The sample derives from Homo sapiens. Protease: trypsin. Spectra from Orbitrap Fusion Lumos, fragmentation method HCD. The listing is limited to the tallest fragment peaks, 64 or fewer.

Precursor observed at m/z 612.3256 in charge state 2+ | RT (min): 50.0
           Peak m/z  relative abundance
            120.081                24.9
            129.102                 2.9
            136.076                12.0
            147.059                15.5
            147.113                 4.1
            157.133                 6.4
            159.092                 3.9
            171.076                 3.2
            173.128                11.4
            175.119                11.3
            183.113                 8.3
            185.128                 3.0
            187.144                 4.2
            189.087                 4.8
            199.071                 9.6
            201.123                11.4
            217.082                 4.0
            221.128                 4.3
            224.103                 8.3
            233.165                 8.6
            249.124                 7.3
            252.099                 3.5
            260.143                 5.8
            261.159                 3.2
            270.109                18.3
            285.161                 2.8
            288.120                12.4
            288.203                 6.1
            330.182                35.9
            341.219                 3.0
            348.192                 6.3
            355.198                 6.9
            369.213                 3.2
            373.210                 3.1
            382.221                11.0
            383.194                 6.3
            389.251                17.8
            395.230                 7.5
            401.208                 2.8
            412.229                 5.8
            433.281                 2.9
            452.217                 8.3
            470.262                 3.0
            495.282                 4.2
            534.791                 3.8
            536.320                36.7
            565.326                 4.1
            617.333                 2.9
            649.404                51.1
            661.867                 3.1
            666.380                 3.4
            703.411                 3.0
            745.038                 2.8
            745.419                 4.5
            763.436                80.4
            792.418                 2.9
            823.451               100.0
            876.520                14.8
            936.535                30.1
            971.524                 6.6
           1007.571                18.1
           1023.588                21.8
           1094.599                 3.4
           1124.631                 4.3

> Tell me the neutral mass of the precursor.
1222.637 Da, calculated as (m/z − 1.00728) × 2.

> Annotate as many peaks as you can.
y1 175.119, y2 288.203, y3 389.251, y4 536.320, y5 649.404, y6 823.451, y6²⁺ 412.229, y7 936.535, y8 1007.571, y9 1094.599, b2 217.082, b3 288.120, b4 401.208, y8-H2O²⁺ 495.282, b2-H2O 199.071, b3-H2O 270.109, b4-H2O 383.194, a2 189.087, a4 373.210, int AL-CO 157.133, int AL 185.128, int FT-CO 221.128, int LF-CO 233.165, int FT 249.124, int LF 261.159, imm F 120.081

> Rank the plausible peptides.
ESALC(pam)LFTLR - 0.90

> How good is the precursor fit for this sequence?
The m/z should be 612.3263 in theory, so the error is -1.1 ppm.

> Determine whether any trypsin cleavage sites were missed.
No missed sites.

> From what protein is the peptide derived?
Plexin-A1 (PLXNA1, Q9UIW2), residues 354 to 363.